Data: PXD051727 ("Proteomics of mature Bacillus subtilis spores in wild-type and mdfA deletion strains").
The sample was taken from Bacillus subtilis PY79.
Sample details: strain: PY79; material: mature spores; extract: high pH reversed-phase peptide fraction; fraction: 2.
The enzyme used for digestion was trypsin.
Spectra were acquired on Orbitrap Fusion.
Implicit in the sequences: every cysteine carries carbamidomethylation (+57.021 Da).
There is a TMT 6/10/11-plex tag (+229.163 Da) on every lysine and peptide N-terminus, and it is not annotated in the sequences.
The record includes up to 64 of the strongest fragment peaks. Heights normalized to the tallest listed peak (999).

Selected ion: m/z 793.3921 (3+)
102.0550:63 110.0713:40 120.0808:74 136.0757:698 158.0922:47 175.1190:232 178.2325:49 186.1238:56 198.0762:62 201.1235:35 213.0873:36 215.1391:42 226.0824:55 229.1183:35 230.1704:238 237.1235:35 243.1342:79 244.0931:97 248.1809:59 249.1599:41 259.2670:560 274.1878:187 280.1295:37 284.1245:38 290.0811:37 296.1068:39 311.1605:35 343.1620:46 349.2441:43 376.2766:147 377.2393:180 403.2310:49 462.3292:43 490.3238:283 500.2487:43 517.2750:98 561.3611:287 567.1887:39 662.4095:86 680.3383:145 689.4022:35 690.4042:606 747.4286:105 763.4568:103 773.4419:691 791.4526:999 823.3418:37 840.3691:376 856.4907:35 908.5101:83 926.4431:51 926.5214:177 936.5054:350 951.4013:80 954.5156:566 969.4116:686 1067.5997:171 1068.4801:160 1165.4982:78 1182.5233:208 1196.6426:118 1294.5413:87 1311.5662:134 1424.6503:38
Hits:
* FIAETYLENVECYNEVR - very high, 99%
PTMs: only the fixed ones; Formula: C103[13C]4H161N24[15N]O34S; Theoretical neutral mass: 2377.1463 Da; Explained intensity: 85%; Backbone bonds with an ion: 16 of 16; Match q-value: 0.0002; Source protein: Purine nucleoside phosphorylase DeoD-type (deoD, O34925); Protein positions: 27-43; Measured neutral mass: 2377.154 Da; Order not fixed by the main ion series: none
Ions assigned:
| m/z | ion |
|---|---|
| 175.1190 | y1 |
| 274.1878 | y2 |
| 403.2310 | y3 |
| 517.2750 | y4 |
| 680.3383 | y5 |
| 840.3691 | y6 |
| 969.4116 | y7 |
| 1068.4801 | y8 |
| 1182.5233 | y9 |
| 1311.5662 | y10 |
| 1424.6503 | y11 |
| 377.2393 | b1 |
| 490.3238 | b2 |
| 561.3611 | b3 |
| 690.4042 | b4 |
| 791.4526 | b5 |
| 954.5156 | b6 |
| 1067.5997 | b7 |
| 1196.6426 | b8 |
| 158.0922 | y1-NH3 |
| 500.2487 | y4-NH3 |
| 823.3418 | y6-NH3 |
| 951.4013 | y7-H2O |
| 1165.4982 | y9-NH3 |
| 1294.5413 | y10-NH3 |
| 773.4419 | b5-H2O |
| 936.5054 | b6-H2O |
| 349.2441 | a1 |
| 462.3292 | a2 |
| 662.4095 | a4 |
| 763.4568 | a5 |
| 926.5214 | a6 |
| 201.1235 | internal-VE-CO |
| 215.1391 | internal-LE-CO |
| 226.0824 | internal-EN-H2O |
| 229.1183 | internal-VE |
| 243.1342 | internal-LE |
| 244.0931 | internal-EN |
| 290.0811 | internal-EC |
| 343.1620 | internal-ENV |
| 567.1887 | internal-ECYN |
| 102.0550 | immonium E |
| 120.0808 | immonium F |
| 136.0757 | immonium Y |
| 230.1704 | whole tag |